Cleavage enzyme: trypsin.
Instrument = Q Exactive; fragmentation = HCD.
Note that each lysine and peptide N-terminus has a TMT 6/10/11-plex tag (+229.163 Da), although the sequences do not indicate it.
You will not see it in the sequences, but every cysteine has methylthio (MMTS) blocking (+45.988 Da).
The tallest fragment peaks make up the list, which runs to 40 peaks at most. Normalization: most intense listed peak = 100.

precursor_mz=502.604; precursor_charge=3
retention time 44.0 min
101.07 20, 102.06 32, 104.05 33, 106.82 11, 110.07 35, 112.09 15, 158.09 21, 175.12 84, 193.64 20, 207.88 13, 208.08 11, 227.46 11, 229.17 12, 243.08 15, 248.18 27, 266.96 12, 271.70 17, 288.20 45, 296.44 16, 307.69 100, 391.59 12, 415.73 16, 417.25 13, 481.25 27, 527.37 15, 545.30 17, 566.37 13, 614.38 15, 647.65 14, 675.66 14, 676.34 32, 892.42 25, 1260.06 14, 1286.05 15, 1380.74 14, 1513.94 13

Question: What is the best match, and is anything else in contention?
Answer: RLDSEMQELR
Confidence: 99%

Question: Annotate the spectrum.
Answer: 175.12 is y1 +R | 288.20 is y2 +L | 417.25 is y3 +E | 545.30 is y4 +Q | 676.34 is y5 +M | 892.42 is y7 +SE | 193.64 is b1^2 +R | 614.38 is b3 +LD | 307.69 is b3^2 | 415.73 is b5^2 +SE | 481.25 is b6^2 +M | 158.09 is y1-NH3 | 101.07 is Imm-Q | 102.06 is Imm-E | 104.05 is Imm-M | 112.09 is Imm-R-NH3